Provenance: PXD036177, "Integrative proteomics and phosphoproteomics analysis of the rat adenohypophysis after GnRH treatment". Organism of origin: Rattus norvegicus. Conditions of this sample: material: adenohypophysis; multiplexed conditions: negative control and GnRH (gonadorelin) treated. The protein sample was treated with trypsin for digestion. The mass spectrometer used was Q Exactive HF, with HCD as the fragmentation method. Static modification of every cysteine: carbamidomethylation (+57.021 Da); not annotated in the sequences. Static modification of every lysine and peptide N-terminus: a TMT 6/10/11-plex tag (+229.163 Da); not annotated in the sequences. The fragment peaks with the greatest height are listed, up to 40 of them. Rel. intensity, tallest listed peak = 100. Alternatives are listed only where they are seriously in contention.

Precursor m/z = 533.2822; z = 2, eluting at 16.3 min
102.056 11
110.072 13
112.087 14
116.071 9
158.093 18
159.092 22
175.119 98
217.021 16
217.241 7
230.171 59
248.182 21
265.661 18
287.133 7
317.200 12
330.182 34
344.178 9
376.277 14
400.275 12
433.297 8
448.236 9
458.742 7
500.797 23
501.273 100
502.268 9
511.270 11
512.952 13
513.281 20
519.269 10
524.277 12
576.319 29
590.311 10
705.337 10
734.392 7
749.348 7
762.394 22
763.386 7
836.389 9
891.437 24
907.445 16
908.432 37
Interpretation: SASTWER
Probability correct: 90%
Modifications: only the fixed ones
Molecular formula: C43[13C]4H73N12[15N]O15
Calculated mass: 1064.5454 Da
Matched intensity: 42%
Bond coverage: 4 of 6
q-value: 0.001
From protein: Aminopeptidase B (Rnpep, O09175)
Species: Rattus norvegicus
Specificity: one end was not made by the enzyme
Identified fragments: 175.12 -> y1; 230.17 -> cleaved tag; 576.32 -> b4; 891.44 -> b6; 159.09 -> W immonium; 762.39 -> b5; 158.09 -> y1-NH3; 112.09 -> R-NH3 immonium; 524.28 -> p-H2O++; 317.20 -> b1; 102.06 -> E immonium; 749.35 -> y6; 287.13 -> y2-NH3